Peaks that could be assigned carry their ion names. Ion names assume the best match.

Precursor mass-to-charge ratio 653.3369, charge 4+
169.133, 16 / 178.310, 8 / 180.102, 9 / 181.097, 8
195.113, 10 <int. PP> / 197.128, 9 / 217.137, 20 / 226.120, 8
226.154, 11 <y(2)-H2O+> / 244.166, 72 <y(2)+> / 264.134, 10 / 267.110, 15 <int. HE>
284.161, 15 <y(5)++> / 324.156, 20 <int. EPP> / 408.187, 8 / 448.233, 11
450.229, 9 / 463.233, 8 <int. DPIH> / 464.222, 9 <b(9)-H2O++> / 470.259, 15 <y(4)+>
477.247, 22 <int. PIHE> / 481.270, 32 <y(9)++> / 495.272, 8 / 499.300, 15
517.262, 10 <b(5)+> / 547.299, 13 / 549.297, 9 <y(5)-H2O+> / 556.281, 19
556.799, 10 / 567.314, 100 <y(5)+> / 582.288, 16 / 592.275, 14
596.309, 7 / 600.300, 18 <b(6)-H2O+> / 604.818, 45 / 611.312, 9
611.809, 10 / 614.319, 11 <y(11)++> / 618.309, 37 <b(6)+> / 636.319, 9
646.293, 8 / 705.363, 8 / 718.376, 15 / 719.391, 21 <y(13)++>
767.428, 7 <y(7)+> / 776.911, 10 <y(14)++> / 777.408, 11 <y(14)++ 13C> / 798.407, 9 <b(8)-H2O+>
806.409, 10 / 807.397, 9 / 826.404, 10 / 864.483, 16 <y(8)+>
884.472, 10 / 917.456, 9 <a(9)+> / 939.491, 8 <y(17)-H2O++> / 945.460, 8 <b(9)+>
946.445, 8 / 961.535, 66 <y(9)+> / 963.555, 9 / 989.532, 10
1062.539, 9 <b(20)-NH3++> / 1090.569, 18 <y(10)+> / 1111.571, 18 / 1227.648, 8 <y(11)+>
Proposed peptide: KADTTTPTT(+27.99)IDPIHEPPSLPPEPK
Posterior probability: 45%
Lower-ranked matches: KADTTTPT(+27.99)TIDPIHEPPSLPPEPK [35%]
Positional isomers that this scan does not fully resolve.

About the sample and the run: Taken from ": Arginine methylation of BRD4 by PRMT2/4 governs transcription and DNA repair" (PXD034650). Source species: Homo sapiens. Enzymatic digestion was performed using trypsin. Spectra from Orbitrap Fusion Lumos, fragmentation method HCD.